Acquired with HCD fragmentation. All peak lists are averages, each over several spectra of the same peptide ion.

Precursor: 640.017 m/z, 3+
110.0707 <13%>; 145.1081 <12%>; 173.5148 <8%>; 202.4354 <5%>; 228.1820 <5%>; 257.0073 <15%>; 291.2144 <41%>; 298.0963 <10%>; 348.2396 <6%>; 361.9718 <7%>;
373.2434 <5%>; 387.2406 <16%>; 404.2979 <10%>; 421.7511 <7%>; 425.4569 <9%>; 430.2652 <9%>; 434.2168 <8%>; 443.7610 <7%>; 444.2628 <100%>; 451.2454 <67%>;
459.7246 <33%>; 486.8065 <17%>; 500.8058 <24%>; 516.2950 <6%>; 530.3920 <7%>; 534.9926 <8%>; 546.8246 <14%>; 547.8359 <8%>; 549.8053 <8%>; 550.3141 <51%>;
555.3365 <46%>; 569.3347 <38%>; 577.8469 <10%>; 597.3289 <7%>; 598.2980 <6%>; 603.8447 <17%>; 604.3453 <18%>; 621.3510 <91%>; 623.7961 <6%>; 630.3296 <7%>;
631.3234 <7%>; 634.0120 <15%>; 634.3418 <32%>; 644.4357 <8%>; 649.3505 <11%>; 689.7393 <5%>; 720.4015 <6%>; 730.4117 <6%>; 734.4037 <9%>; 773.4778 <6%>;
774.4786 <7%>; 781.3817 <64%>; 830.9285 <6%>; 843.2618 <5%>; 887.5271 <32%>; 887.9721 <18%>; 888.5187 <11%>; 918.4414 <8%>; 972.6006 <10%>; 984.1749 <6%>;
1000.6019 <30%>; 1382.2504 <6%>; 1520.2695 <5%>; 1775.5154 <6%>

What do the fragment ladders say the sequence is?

Precursor m/z = 640.017, charge = 3+, neutral mass = 1917.029 Da.

Take water plus a proton (19.018) as the start and read the y series from the C-terminus:
y1 291.2144: +272.1966 = K(+144.10)
y 451.2454: +160.0310 = tentatively C + G, order unknown
y 550.3141: +99.0687 = V
y 621.3510: +71.0369 = A
y 781.3817: +160.0307 = tentatively C + G, order unknown
y 918.4414: +137.0597 = H
Step from the last y ion to MH+: 999.60 = an open gap

Reading the b ions from the N-terminus, with a proton (1.007) as the start:
b2 530.3920: +529.3847 = tentatively K(+144.10) + L/I, after taking off the terminal +144.10, order unknown
b3 644.4357: +114.0437 = N
b4 773.4778: +129.0421 = E
b5 887.5271: +114.0493 = N
b6 1000.6019: +113.0748 = L/I

Sequence with mass gaps: [gap 529.3847]NENLH[gap 160.0307]AV[gap 160.0310]K(+144.10). Mass does not tell L from I, so L stands for either.

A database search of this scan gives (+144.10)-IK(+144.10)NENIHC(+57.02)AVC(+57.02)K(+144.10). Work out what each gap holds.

(+144.10)-IK(+144.10) accounts for the 529.3847 gap (calc. 529.383).
C(+57.02) accounts for the 160.0307 gap (calc. 160.031).
C(+57.02) accounts for the 160.0310 gap (calc. 160.031).
The peptide's calculated mass is 1917.029 Da.

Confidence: 99%
Labelled peaks:
291.21 y1 +K(+144.10)
451.25 y2 +C(+57.02)
550.31 y3 +V
621.35 y4 +A
781.38 y5 +C(+57.02)
918.44 y6 +H
459.72 y6^2+
830.93 y11^2+
530.39 b2 +(+144.10)-IK(+144.10)
644.44 b3 +N
773.48 b4 +E
387.24 b4^2+
887.53 b5 +N
444.26 b5^2+
1000.60 b6 +I
500.81 b6^2+
569.33 b7^2+ +H
649.35 b8^2+ +C(+57.02)
734.40 b10^2+ +AV
434.22 y2-NH3
972.60 a6
634.01 precursor-H2O^3+
634.34 precursor-NH3^3+
298.10 internal HC(+57.02)
516.30 internal K(+144.10)NE
630.33 internal K(+144.10)NEN
110.07 Imm-H
145.11 whole tag
888.52 b5 isotope